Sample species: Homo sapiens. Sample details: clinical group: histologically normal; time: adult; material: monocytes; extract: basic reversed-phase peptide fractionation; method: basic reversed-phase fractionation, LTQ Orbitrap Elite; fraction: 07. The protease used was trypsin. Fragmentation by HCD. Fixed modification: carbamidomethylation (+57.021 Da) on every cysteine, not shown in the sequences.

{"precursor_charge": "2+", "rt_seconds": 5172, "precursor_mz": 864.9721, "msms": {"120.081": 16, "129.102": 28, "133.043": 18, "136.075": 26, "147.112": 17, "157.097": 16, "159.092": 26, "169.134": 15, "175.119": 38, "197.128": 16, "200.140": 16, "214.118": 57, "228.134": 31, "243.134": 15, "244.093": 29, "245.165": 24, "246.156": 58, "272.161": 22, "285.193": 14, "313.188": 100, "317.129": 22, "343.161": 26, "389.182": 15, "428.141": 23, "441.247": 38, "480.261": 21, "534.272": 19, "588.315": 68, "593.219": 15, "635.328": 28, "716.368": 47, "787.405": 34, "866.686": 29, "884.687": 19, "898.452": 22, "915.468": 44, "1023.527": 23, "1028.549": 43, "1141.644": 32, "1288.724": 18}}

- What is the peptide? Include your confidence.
  (carb)-GLVQFLLQAGAQVDAR (confidence 99%)

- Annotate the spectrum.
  {"y1 +R": 175.119, "y2 +A": 246.156, "y7": 716.368, "y8 +A": 787.405, "y9 +Q": 915.468, "y10 +L": 1028.549, "b2 +(carb)-GL": 214.118, "b3 +V": 313.188, "b4 +Q": 441.247, "b5 +F": 588.315, "b11": 1141.644, "a3": 285.193, "internal-VQ-CO": 200.140, "internal-VQ": 228.134, "internal-QVD": 343.161, "imm. F": 120.081}

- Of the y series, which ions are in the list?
  y1, y2, y7, y8, y9 and y10.

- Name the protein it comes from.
  NF-kappa-B inhibitor epsilon (NFKBIE, O00221), residues 418 to 433.